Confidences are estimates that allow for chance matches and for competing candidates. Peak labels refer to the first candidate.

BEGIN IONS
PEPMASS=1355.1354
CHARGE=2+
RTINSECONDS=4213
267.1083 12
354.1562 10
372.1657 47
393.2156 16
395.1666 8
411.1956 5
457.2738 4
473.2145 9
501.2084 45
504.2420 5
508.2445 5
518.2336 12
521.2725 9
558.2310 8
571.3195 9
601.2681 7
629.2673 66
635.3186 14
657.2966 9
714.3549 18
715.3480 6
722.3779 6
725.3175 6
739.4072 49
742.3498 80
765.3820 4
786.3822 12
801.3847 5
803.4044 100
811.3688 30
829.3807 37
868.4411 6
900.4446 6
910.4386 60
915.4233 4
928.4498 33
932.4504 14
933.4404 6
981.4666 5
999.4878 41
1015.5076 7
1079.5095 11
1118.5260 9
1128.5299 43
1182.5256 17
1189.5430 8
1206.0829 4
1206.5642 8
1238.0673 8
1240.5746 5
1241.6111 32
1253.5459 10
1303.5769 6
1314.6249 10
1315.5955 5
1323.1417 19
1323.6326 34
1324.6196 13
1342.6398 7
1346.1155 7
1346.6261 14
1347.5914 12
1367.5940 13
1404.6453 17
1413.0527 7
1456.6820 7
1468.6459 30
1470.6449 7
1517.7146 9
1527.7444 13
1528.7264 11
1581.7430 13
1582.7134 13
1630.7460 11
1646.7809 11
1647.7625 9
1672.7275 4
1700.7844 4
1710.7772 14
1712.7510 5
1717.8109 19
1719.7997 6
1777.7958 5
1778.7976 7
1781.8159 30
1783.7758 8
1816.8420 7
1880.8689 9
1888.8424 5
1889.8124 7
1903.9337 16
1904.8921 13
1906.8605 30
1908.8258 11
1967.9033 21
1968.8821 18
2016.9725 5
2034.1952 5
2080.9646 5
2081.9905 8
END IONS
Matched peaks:
| m/z | ion |
|---|---|
| 393.2156 | y3 +M[Oxidation]VK |
| 521.2725 | y4 +Q |
| 635.3186 | y5 +N |
| 803.4044 | y7 +PA |
| 932.4504 | y8 +E |
| 1079.5095 | y9 +F |
| 1182.5256 | y10 +C |
| 1253.5459 | y11 +A |
| 1367.5940 | y12 +N |
| 1468.6459 | y13 +T |
| 1581.7430 | y14 +I |
| 1710.7772 | y15 +E |
| 1781.8159 | y16 +A |
| 1880.8689 | y17 +V |
| 1967.9033 | y18 +S |
| 1238.0673 | y22^2 |
| 372.1657 | b3 +AYH |
| 501.2084 | b4 +E |
| 629.2673 | b5 +Q |
| 742.3498 | b6 +L |
| 829.3807 | b7 +S |
| 928.4498 | b8 +V |
| 999.4878 | b9 +A |
| 1128.5299 | b10 +E |
| 1241.6111 | b11 +I |
| 1342.6398 | b12 +T |
| 1456.6820 | b13 +N |
| 1527.7444 | b14 +A |
| 1630.7460 | b15 +C |
| 1777.7958 | b16 +F |
| 1906.8605 | b17 +E |
| 457.2738 | y4-CH4SO |
| 504.2420 | y4-NH3 |
| 571.3195 | y5-CH4SO |
| 739.4072 | y7-CH4SO |
| 786.3822 | y7-NH3 |
| 915.4233 | y8-NH3 |
| 1118.5260 | y10-CH4SO |
| 1404.6453 | y13-CH4SO |
| 1646.7809 | y15-CH4SO |
| 1717.8109 | y16-CH4SO |
| 1206.0829 | y22-CH4SO^2 |
| 354.1562 | b3-H2O |
| 725.3175 | b6-NH3 |
| 811.3688 | b7-H2O |
| 910.4386 | b8-H2O |
| 981.4666 | b9-H2O |
| 1888.8424 | b17-H2O |
| 1889.8124 | b17-NH3 |
| 473.2145 | a4 |
| 601.2681 | a5 |
| 714.3549 | a6 |
| 801.3847 | a7 |
| 1346.1155 | precursor-H2O^2 |
| 1346.6261 | precursor-NH3^2 |
| 267.1083 | int HE |
| 395.1666 | int HEQ |
| 411.1956 | int PANQ |
| 558.2310 | int YHEQ |
| 657.2966 | int PANQM[Oxidation]V |
| 1778.7976 | b16 13C |
Call: AYHEQLSVAEITNACFEPANQM[Oxidation]VK 0.99
Elemental formula: C117H181N31O39S2
Precursor error: -0.4 ppm
Bond coverage: 19 of 23
Precursor neutral mass: 2708.256 Da
Order taken from the database: A1-Y2, P18-A19, M22-K24

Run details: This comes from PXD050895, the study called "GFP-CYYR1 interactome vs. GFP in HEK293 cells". Organism of origin: Homo sapiens. Sample details: strain: HEK293; material: cell lysate; extract: GFP-Trap affinity pull-down. Protein digestion was performed with trypsin. The fragmentation method was HCD, and the measurements were made on Q Exactive HF-X.